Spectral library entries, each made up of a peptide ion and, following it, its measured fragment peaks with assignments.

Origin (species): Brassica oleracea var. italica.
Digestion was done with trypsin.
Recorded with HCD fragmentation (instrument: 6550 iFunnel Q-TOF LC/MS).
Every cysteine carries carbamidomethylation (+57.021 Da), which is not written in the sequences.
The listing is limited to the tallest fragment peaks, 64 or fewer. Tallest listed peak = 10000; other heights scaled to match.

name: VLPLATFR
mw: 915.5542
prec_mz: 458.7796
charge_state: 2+
mass: [70.065,72.081,86.096,110.071,134.086,175.120,183.150,185.163,190.122,202.113,209.112,211.144,212.141,213.160,278.159,289.215,315.183,317.199,318.072,348.177,352.709,353.203,379.264,381.121,401.286,409.249,409.742,441.317,494.269,495.283,591.310,607.356,673.360,704.410]
height: [5767,3430,5166,226,563,819,2384,4253,484,416,335,1276,373,1693,670,410,406,282,113,189,10000,2151,113,265,315,785,338,113,2383,299,113,877,223,2097]
assignment: ["imm(P)","imm(V)","imm(L/I)",null,null,"y1","internal LP-28","a2",null,null,null,"internal LP",null,"b2",null,null,null,null,null,null,"y6^2",null,null,null,null,"y7^2",null,null,"y4",null,null,"y5",null,"y6"]
Probability correct: 99%

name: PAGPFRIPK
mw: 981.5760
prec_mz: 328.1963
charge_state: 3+
mass: [62.060,70.066,84.081,86.098,103.051,107.048,120.084,129.102,141.099,148.114,169.103,175.119,191.038,226.119,244.167,246.859,272.169,288.073,296.662,305.158,308.846,312.816,313.672,319.630,319.655,322.197,331.201,334.151,370.214,370.740,407.753,411.059,418.733,419.259,434.711,435.199,443.262,443.774,448.264,498.309,526.309]
height: [461,10000,832,1291,461,461,887,1478,373,555,839,1065,986,461,784,849,1036,1441,876,509,483,288,306,694,701,1202,884,1028,1212,195,2834,280,585,140,482,555,1339,741,432,358,415]
assignment: [null,"imm(P)","imm(K-17)","imm(L/I)",null,null,"imm(F)","y1-18",null,null,null,null,null,"b3","y2",null,"y7^3",null,null,"b4-18",null,null,"b6^2",null,null,"precursor-18^3",null,null,"b7^2",null,"y7^2",null,null,null,null,null,"y8^2",null,null,null,null]
Probability correct: 90%